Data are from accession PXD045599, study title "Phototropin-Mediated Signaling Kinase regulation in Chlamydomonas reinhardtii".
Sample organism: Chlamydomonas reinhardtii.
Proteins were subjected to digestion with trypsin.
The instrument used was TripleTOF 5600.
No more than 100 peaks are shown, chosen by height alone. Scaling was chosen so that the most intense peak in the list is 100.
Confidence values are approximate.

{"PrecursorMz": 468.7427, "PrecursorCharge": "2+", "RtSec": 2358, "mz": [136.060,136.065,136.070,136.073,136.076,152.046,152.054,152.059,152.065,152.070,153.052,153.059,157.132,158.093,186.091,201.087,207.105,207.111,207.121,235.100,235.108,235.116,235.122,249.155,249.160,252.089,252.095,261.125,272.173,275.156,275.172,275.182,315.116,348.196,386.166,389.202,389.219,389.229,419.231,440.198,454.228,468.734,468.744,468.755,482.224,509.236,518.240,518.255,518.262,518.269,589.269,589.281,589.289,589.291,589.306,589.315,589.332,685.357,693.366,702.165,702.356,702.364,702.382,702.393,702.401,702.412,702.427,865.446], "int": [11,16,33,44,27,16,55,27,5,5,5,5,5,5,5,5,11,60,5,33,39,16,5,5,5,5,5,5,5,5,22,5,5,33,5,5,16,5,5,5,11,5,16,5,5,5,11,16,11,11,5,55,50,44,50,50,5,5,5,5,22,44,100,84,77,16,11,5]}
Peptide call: AYLAENAGK
How sure: high
Other possibilities: none
Formula: C41H65N11O14 | Mass error: -0.4 ppm | Bonds covered: 6 of 8 | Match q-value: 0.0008 | Organism: Chlamydomonas reinhardtii
Matched peaks: 702.382 is y7, 207.111 is a2, 589.291 is y6, 235.108 is b2, 348.196 is b3, 136.076 is immonium Y, 275.172 is y3, 389.219 is y4, 468.744 is precursor++, 518.255 is y5, 386.166 is AENA internal, 419.231 is b4, 685.357 is y7-NH3, 865.446 is y8